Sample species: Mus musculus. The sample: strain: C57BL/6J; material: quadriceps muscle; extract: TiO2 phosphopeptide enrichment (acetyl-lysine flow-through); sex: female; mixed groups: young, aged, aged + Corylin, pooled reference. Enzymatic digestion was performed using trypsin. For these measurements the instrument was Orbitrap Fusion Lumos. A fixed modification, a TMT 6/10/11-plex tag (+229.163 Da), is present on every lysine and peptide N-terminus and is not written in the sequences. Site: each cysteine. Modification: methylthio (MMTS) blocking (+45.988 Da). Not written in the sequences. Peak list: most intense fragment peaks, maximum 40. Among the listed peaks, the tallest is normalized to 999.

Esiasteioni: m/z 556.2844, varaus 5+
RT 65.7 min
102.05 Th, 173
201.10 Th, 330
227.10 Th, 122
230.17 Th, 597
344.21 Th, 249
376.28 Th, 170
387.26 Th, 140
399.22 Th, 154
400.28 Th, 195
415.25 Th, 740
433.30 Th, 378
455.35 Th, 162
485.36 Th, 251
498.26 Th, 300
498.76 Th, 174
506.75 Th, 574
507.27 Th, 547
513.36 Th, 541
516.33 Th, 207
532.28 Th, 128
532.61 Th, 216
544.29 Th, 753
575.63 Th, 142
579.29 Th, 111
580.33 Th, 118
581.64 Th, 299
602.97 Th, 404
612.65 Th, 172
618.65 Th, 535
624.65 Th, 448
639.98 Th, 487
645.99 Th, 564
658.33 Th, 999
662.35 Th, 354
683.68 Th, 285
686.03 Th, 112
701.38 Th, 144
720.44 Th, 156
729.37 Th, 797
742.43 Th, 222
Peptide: NAENAIEALKEYEPEM[Oxidation]GK and a calcium ion in place of two protons (+37.947 Da), position not fixed by the fragments
Chance of being right: 90%
Other contenders: none
Neutral mass: 2776.386 Da
Peak annotations: y1 +K 376.28, y2 +G 433.30, y3 +M[Oxidation] 580.33, y10 3+ 579.29, y11 3+ +A 602.97, y12 3+ +E 645.99, y13 3+ +I 683.68, b1 +N 344.21, b2 +A 415.25, b3 +E 544.29, b4 +N 658.33, b5 +A 729.37, y3-CH4SO 516.33, y5-CH4SO 742.43, a2 387.26, a5 701.38, internal PE 227.10, imm. E 102.05, whole tag 230.17